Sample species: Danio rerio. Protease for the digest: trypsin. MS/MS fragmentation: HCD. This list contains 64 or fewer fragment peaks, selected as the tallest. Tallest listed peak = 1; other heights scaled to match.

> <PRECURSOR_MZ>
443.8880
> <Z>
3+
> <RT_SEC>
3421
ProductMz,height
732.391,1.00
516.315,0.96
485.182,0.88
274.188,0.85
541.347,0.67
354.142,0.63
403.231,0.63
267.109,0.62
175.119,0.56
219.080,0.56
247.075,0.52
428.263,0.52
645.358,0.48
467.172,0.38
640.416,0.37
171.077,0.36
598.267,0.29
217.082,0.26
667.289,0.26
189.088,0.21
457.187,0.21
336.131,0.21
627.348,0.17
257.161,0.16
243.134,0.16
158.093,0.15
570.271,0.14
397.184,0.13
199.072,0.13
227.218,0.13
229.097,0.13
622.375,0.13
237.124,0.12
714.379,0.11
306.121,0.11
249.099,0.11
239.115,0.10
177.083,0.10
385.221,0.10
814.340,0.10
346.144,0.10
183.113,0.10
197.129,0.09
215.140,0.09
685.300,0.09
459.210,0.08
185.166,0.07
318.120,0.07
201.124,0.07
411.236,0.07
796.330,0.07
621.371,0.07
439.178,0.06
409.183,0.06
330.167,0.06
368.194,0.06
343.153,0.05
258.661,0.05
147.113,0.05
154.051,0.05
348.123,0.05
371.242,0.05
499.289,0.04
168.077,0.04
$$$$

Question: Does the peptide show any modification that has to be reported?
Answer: No, nothing to report.

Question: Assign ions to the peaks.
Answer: {"y1-NH3": 158.09, "y1": 175.12, "internal IS-H2O": 183.11, "internal ES-CO": 189.09, "internal ES-H2O": 199.07, "internal IS": 201.12, "internal EL-CO": 215.14, "internal ES": 217.08, "internal SM": 219.08, "a2": 239.12, "internal EL": 243.13, "b2-H2O": 249.10, "y2-NH3": 257.16, "y4++": 258.66, "b2": 267.11, "y2": 274.19, "internal ISE": 330.17, "b3-H2O": 336.13, "b6++": 343.15, "internal ESM": 348.12, "b3": 354.14, "y3-H2O": 385.22, "y3": 403.23, "a4": 457.19, "internal SELE": 459.21, "b4-H2O": 467.17, "b4": 485.18, "y4-NH3": 499.29, "y4": 516.32, "a5": 570.27, "b5": 598.27, "y5-H2O": 627.35, "y5": 645.36, "b6-H2O": 667.29, "b6": 685.30, "y6-H2O": 714.38, "y6": 732.39, "b7-H2O": 796.33, "b7": 814.34}

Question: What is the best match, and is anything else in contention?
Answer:
1. HESMISELEVR (confidence 0.99)

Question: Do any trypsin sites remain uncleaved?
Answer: None.